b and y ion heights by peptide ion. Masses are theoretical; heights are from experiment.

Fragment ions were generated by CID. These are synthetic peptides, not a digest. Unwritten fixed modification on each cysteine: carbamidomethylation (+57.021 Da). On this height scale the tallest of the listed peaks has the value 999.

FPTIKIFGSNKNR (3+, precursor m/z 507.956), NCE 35
mz 245.128 abundance 40 ion b2
mz 289.162 abundance 20 ion y2
mz 309.670 abundance 10 ion y5²⁺
mz 338.180 abundance 20 ion y6²⁺
mz 346.176 abundance 10 ion b3
mz 411.714 abundance 50 ion y7²⁺
mz 417.257 abundance 30 ion y3
mz 424.257 abundance 30 ion b7²⁺
mz 452.768 abundance 220 ion b8²⁺
mz 459.260 abundance 999 ion b4
mz 468.257 abundance 100 ion y8²⁺
mz 496.284 abundance 210 ion b9²⁺
mz 531.300 abundance 30 ion y4
mz 532.304 abundance 190 ion y9²⁺
mz 587.355 abundance 20 ion b5
mz 588.846 abundance 240 ion y10²⁺
mz 617.353 abundance 20 ion b11²⁺
mz 618.332 abundance 30 ion y5
mz 639.370 abundance 739 ion y11²⁺
mz 674.375 abundance 20 ion b12²⁺
mz 675.353 abundance 60 ion y6
mz 687.896 abundance 350 ion y12²⁺
mz 700.439 abundance 10 ion b6
mz 822.422 abundance 70 ion y7
mz 847.508 abundance 10 ion b7
mz 935.506 abundance 30 ion y8

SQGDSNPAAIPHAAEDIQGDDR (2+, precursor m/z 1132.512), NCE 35
mz 589.221 abundance 20 ion b6
mz 590.253 abundance 20 ion y5
mz 703.337 abundance 90 ion y6
mz 723.834 abundance 20 ion b15²⁺
mz 757.311 abundance 20 ion b8
mz 818.364 abundance 60 ion y7
mz 828.348 abundance 50 ion b9
mz 838.405 abundance 20 ion y16²⁺
mz 895.427 abundance 20 ion y17²⁺
mz 930.430 abundance 10 ion b19²⁺
mz 938.943 abundance 110 ion y18²⁺
mz 941.432 abundance 190 ion b10
mz 947.406 abundance 20 ion y8
mz 1018.444 abundance 70 ion y9
mz 1024.967 abundance 60 ion y20²⁺
mz 1038.485 abundance 10 ion b11
mz 1045.457 abundance 20 ion b21²⁺
mz 1088.996 abundance 50 ion y21²⁺
mz 1089.481 abundance 60 ion y10
mz 1175.544 abundance 30 ion b12
mz 1226.540 abundance 30 ion y11
mz 1246.581 abundance 60 ion b13
mz 1317.618 abundance 20 ion b14
mz 1323.592 abundance 999 ion y12
mz 1436.676 abundance 100 ion y13
mz 1446.661 abundance 30 ion b15
mz 1507.714 abundance 30 ion y14
mz 1561.688 abundance 60 ion b16
mz 1578.751 abundance 20 ion y15
mz 1674.772 abundance 20 ion b17
mz 1675.803 abundance 70 ion y16
mz 1974.879 abundance 30 ion b20

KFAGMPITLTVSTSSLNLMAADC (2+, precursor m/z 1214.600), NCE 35
mz 365.113 abundance 20 ion y3
mz 404.229 abundance 10 ion b4
mz 436.150 abundance 90 ion y4
mz 535.270 abundance 260 ion b5
mz 567.190 abundance 130 ion y5
mz 632.323 abundance 20 ion b6
mz 674.371 abundance 10 ion b13²⁺
mz 680.274 abundance 80 ion y6
mz 717.887 abundance 30 ion b14²⁺
mz 745.407 abundance 250 ion b7
mz 794.317 abundance 130 ion y7
mz 817.945 abundance 40 ion b16²⁺
mz 846.454 abundance 130 ion b8
mz 874.966 abundance 40 ion b17²⁺
mz 907.401 abundance 80 ion y8
mz 931.508 abundance 160 ion b18²⁺
mz 959.538 abundance 609 ion b9
mz 994.433 abundance 110 ion y9
mz 997.029 abundance 60 ion b19²⁺
mz 1032.547 abundance 130 ion b20²⁺
mz 1060.586 abundance 280 ion b10
mz 1068.066 abundance 90 ion b21²⁺
mz 1081.465 abundance 150 ion y10
mz 1125.579 abundance 320 ion b22²⁺
mz 1159.654 abundance 999 ion b11
mz 1182.513 abundance 160 ion y11
mz 1246.686 abundance 190 ion b12
mz 1269.545 abundance 330 ion y12
mz 1347.734 abundance 220 ion b13
mz 1368.613 abundance 160 ion y13
mz 1434.766 abundance 220 ion b14
mz 1469.661 abundance 280 ion y14
mz 1521.798 abundance 100 ion b15
mz 1582.745 abundance 80 ion y15
mz 1634.882 abundance 310 ion b16
mz 1683.793 abundance 110 ion y16
mz 1748.925 abundance 110 ion b17
mz 1862.009 abundance 220 ion b18
mz 1893.930 abundance 180 ion y18
mz 1993.050 abundance 200 ion b19

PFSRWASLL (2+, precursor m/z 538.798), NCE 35
mz 244.634 abundance 11 ion b4²⁺
mz 245.186 abundance 221 ion y2
mz 332.218 abundance 74 ion y3
mz 337.674 abundance 53 ion b5²⁺
mz 373.221 abundance 252 ion y6²⁺
mz 403.255 abundance 84 ion y4
mz 416.737 abundance 389 ion y7²⁺
mz 473.251 abundance 957 ion b8²⁺
mz 488.262 abundance 179 ion b4
mz 490.272 abundance 42 ion y8²⁺
mz 589.334 abundance 42 ion y5
mz 674.341 abundance 126 ion b5
mz 745.378 abundance 505 ion b6
mz 832.410 abundance 999 ion b7
mz 945.494 abundance 337 ion b8
mz 979.536 abundance 137 ion y8

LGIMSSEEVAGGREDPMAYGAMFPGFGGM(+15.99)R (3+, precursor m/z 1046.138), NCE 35
mz 369.174 abundance 20 ion y7²⁺
mz 379.176 abundance 10 ion y3
mz 415.237 abundance 10 ion b4
mz 436.197 abundance 40 ion y4
mz 442.708 abundance 30 ion y8²⁺
mz 502.269 abundance 20 ion b5
mz 508.228 abundance 20 ion y9²⁺
mz 543.747 abundance 30 ion y10²⁺
mz 572.257 abundance 30 ion y11²⁺
mz 583.266 abundance 20 ion y5
mz 589.301 abundance 20 ion b6
mz 640.287 abundance 60 ion y6
mz 644.322 abundance 40 ion b13²⁺
mz 653.789 abundance 50 ion y12²⁺
mz 689.308 abundance 60 ion y13²⁺
mz 708.843 abundance 90 ion b14²⁺
mz 718.344 abundance 30 ion b7
mz 737.340 abundance 999 ion y7
mz 766.357 abundance 100 ion b15²⁺
mz 803.354 abundance 200 ion y15²⁺
mz 814.883 abundance 40 ion b16²⁺
mz 847.387 abundance 50 ion b8
mz 860.868 abundance 100 ion y16²⁺
mz 880.403 abundance 180 ion b17²⁺
mz 884.408 abundance 709 ion y8
mz 915.922 abundance 190 ion b18²⁺
mz 925.389 abundance 70 ion y17²⁺
mz 946.455 abundance 80 ion b9
mz 997.453 abundance 380 ion b19²⁺
mz 1003.440 abundance 200 ion y18²⁺
mz 1015.449 abundance 659 ion y9
mz 1017.492 abundance 260 ion b10
mz 1025.964 abundance 639 ion b20²⁺
mz 1031.950 abundance 170 ion y19²⁺
mz 1060.461 abundance 210 ion y20²⁺
mz 1061.483 abundance 430 ion b21²⁺
mz 1074.514 abundance 60 ion b11
mz 1086.486 abundance 170 ion y10
mz 1095.979 abundance 310 ion y21²⁺
mz 1127.003 abundance 230 ion b22²⁺
mz 1131.535 abundance 70 ion b12
mz 1143.507 abundance 390 ion y11
mz 1145.514 abundance 250 ion y22²⁺
mz 1200.537 abundance 729 ion b23²⁺
mz 1210.035 abundance 120 ion y23²⁺
mz 1274.556 abundance 120 ion y24²⁺
mz 1277.574 abundance 80 ion b25²⁺
mz 1287.636 abundance 70 ion b13
mz 1306.571 abundance 220 ion y12
mz 1318.072 abundance 270 ion y25²⁺
mz 1351.108 abundance 70 ion b26²⁺
mz 1361.588 abundance 200 ion y26²⁺
mz 1377.608 abundance 120 ion y13
mz 1379.619 abundance 50 ion b27²⁺
mz 1408.130 abundance 30 ion b28²⁺
mz 1416.679 abundance 90 ion b14
mz 1427.109 abundance 50 ion y27²⁺
mz 1483.651 abundance 50 ion y28²⁺
mz 1508.648 abundance 10 ion y14
mz 1512.161 abundance 60 ion y29²⁺
mz 1531.706 abundance 150 ion b15
mz 1605.701 abundance 40 ion y15
mz 1628.758 abundance 10 ion b16
mz 1830.836 abundance 30 ion b18